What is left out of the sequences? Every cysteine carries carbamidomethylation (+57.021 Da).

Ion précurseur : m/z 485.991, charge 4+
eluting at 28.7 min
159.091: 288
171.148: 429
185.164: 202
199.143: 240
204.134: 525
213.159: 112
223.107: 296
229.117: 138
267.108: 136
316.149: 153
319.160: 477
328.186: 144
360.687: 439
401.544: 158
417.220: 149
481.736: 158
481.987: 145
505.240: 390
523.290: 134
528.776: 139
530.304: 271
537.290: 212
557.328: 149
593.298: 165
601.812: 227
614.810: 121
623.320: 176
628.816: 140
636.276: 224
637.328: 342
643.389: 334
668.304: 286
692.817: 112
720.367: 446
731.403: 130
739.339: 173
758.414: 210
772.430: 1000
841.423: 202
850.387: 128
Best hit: KIDSIIHEHEAYWN[+0.9840]GK
How sure: 0.99
PTMs: deamidation on N14 | Elemental formula: C88H129N23O27 | Calculated monoisotopic mass: 1939.9428 Da | Intensity explained: 49% | Bonds covered: 9 of 15 | Protein's organism: Saccharomyces cerevisiae | Measured neutral mass: 1939.935 Da | Residues the ladder does not order: K1-I2, D3-I5, H7-H9, G15-K16
What each peak is: 204.134 y2, 319.160 y3, 505.240 y4, 668.304 y5, 739.339 y6, 636.276 y10^2, 692.817 y11^2, 850.387 y14^2, 557.328 b5, 537.290 b9^2, 601.812 b10^2, 401.544 b10^3, 637.328 b11^2, 528.776 b9-NH3^2, 593.298 b10-NH3^2, 628.816 b11-NH3^2, 481.736 prec-NH3^4, 229.117 int ID, 267.108 int HE, 316.149 int IDS, 159.091 Imm-W, 481.987 prec-NH3^4 iso1

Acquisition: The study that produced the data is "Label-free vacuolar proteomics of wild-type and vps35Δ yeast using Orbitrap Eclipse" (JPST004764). Sample species: Saccharomyces cerevisiae. enzyme=trypsin. Instrument used: Orbitrap Eclipse. Fragmentation used: HCD.